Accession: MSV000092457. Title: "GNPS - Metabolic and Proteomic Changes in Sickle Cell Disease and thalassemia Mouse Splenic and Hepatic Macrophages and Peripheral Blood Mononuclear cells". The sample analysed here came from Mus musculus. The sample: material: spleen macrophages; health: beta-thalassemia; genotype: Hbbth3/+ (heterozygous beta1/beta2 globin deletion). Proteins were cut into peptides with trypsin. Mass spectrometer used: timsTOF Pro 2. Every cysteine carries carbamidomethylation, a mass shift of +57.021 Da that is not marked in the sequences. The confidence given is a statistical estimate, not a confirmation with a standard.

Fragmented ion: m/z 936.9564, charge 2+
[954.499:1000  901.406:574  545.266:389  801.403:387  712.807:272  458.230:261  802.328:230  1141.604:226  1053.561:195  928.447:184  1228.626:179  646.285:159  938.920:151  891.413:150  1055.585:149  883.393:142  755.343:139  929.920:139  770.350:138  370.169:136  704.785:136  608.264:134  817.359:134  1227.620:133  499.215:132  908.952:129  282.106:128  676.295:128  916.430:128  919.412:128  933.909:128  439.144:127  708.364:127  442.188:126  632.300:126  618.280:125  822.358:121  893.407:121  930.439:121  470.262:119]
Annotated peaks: y4 at 458.230, y5 +S at 545.266, y9 at 954.499, y10 +V at 1053.561, y12 +SS at 1227.620, b4 at 370.169, b5 +E at 499.215, b6 +F at 646.285, b9 +SSV at 919.412, b8-H2O at 802.328, b9-H2O at 901.406, a9 at 891.413, p-NH3^2 at 928.447, y12 M+1 at 1228.626
Best match: ASNPEFSSVPAQISPEGR, probability 90%
Mods: none | Formula: C80H125N23O29 | Precursor mass error: -1.7 ppm | Matched intensity: 50% | Cleavages seen: 7 of 17 | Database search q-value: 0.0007 | Protein: Talin-1 (Tln1, P26039) | Location: 1576-1593 | Species: Mus musculus | Specificity: one end was not made by the enzyme